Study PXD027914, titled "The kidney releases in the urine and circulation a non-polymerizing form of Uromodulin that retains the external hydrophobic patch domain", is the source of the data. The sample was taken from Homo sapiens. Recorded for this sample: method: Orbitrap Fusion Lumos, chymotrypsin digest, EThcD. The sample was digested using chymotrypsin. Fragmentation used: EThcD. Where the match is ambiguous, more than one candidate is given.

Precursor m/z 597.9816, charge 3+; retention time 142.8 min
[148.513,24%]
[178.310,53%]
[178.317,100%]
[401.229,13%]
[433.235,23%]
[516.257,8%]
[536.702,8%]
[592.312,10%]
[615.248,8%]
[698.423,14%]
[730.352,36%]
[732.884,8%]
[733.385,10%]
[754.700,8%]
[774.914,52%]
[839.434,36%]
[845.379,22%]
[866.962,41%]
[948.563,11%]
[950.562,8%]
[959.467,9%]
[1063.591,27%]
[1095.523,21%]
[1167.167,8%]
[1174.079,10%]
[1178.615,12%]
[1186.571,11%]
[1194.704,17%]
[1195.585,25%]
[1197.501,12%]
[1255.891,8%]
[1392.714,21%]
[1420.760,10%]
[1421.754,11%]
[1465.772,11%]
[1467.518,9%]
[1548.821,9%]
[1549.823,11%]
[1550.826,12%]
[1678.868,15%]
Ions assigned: c3 at 401.23; c4 at 516.26; z6 at 698.42; c6 at 730.35; c13++ at 774.91; c14++ at 839.43; c7 at 845.38; z8 at 948.56; z9 at 1063.59; c9 at 1095.52; z10 at 1178.62; z12 at 1392.71; c12 at 1420.76; c12 isotope at 1421.75; c13 at 1548.82; c13 isotope at 1549.82; c13 2nd isotope at 1550.83
Leading candidate: HFVDVDDLHIIVQEL
Estimated probability: 99%
Modifications: none | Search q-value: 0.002 | Precursor neutral mass: 1790.923 Da